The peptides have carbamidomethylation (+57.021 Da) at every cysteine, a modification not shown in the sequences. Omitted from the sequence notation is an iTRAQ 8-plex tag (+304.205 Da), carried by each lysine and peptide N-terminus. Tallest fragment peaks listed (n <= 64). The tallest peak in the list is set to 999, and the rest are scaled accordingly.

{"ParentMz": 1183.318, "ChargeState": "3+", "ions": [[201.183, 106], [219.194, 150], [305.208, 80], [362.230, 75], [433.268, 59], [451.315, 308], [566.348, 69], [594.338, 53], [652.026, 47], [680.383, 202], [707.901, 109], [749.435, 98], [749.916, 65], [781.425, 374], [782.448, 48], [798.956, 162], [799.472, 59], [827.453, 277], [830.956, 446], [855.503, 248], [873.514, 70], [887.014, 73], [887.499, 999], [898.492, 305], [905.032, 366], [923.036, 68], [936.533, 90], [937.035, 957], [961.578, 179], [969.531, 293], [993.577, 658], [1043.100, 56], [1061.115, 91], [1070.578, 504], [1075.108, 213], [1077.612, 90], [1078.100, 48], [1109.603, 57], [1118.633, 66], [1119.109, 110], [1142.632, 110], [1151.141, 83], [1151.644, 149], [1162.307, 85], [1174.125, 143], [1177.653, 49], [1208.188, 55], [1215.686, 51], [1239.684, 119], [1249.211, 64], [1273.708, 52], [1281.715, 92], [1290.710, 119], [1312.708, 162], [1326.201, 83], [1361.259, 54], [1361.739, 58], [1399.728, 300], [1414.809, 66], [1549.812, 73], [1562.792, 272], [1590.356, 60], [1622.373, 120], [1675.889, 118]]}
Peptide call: GAGANALRTVGAAM(ox)VLVLYSEITAAFNDK
Estimated probability: 99%
Alternative assignments: none close
Mods: oxidation on M14
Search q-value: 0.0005
Precursor neutral mass: 3546.932 Da
Annotation:
| m/z | ion |
|---|---|
| 451.315 | y1 |
| 566.348 | y2 |
| 680.383 | y3 |
| 827.453 | y4 |
| 898.492 | y5 |
| 969.531 | y6 |
| 1070.578 | y7 |
| 1312.708 | y9 |
| 1399.728 | y10 |
| 1562.792 | y11 |
| 1675.889 | y12 |
| 362.230 | b1 |
| 433.268 | b2 |
| 1414.809 | b13 |
| 707.901 | b13^2 |
| 781.425 | b14^2 |
| 830.956 | b15^2 |
| 887.499 | b16^2 |
| 937.035 | b17^2 |
| 993.577 | b18^2 |
| 1075.108 | b19^2 |
| 1118.633 | b20^2 |
| 1239.684 | b22^2 |
| 1361.259 | b25^2 |
| 1549.812 | y27-17^2 |
| 1109.603 | b20-18^2 |
| 1174.125 | b21-18^2 |
| 1281.715 | b23-17^2 |
| 1177.653 | p-17^3 |

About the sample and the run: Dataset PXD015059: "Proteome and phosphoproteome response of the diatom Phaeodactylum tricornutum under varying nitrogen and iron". This one is from Phaeodactylum tricornutum. Proteolytic enzyme: trypsin. Measurements were performed with LTQ Orbitrap Velos as the instrument.